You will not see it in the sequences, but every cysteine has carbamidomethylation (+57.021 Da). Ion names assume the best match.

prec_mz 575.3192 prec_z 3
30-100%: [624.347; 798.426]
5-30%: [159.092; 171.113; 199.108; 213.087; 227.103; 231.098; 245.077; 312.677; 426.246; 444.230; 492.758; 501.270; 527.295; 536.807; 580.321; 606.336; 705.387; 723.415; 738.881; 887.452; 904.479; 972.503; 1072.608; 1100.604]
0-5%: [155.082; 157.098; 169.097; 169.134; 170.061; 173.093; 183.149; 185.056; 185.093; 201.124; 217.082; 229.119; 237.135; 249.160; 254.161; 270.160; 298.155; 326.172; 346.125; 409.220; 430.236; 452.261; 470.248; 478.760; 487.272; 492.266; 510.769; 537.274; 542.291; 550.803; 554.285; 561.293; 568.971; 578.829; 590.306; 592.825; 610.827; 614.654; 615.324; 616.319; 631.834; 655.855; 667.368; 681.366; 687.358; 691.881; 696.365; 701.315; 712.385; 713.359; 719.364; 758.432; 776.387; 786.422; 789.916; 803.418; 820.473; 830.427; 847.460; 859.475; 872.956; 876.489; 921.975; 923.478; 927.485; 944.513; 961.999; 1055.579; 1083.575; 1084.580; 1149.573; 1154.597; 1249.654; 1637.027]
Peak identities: {"y2": 173.09, "y4": 426.25, "y5": 527.30, "y6": 624.35, "y6^2+": 312.68, "y7": 723.42, "y8": 820.47, "y11": 1154.60, "y12^2+": 655.86, "y13^2+": 705.39, "y14^2+": 798.43, "b6": 847.46, "b7": 904.48, "b8^2+": 501.27, "b9": 1100.60, "b9^2+": 550.80, "y2-18": 155.08, "y4-17": 409.22, "y6-18": 606.34, "y9-18": 859.48, "y14-17^2+": 789.92, "b2-17": 298.16, "b6-17": 830.43, "b7-17": 887.45, "b7-17^2+": 444.23, "b8-18^2+": 492.27, "b8-17^2+": 492.76, "b9-17": 1083.58, "b9-17^2+": 542.29, "a7": 876.49, "a9": 1072.61, "internal-PT-28": 171.11, "internal-PT": 199.11, "internal-PR": 254.16, "internal-PTPR": 452.26, "W immonium": 159.09}
Best match: KWVRYNGPVPTPRPG - 0.99
PTMs: none
Molecular formula: C80H122N24O19
Matched intensity: 66%
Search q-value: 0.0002

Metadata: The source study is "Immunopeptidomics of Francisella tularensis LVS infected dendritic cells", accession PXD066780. These peptides were analyzed without prior protease digestion. Measured on Q Exactive.